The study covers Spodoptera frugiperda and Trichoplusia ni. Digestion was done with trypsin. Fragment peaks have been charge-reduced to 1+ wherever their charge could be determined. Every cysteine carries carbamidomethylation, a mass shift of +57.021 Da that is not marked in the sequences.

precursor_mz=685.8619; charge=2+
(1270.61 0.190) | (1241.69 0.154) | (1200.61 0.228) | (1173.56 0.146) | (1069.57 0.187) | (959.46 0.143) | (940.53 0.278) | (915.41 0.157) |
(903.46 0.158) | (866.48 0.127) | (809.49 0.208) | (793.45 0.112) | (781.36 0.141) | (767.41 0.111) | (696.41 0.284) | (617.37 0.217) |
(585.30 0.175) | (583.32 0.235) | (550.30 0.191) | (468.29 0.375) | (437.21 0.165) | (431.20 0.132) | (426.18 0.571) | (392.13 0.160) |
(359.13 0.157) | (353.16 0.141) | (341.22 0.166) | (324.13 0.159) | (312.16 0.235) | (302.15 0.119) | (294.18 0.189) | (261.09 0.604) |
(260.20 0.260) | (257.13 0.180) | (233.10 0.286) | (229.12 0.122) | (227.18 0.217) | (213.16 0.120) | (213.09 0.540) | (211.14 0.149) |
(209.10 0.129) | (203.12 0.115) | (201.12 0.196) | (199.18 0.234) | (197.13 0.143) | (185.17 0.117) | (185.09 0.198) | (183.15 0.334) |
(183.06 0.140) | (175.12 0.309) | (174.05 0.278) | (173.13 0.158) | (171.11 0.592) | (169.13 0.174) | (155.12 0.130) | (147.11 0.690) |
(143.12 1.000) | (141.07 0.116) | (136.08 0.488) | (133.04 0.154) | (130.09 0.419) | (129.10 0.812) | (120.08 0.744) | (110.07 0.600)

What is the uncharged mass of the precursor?
1369.709 Da; that is (m/z − 1.00728) times 2.

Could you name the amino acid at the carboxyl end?
That is lysine (K).

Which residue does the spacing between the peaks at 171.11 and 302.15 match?
gap=131.04; residue=methionine (M); residue mass=131.04

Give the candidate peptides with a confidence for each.
AVMEMLIDHALK
Confidence: 99%

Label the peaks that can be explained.
imm(H): 110.07
y1-H2O: 129.10
y1-NH3: 130.09
a2: 143.12
y1: 147.11
b2: 171.11
y2: 260.20
b3: 302.15
int DHA: 324.13
int MEM: 392.13
b4: 431.20
int IDHA: 437.21
y4: 468.29
y5: 583.32
y6: 696.41
y7: 809.49
y8: 940.53
y9: 1069.57
y10: 1200.61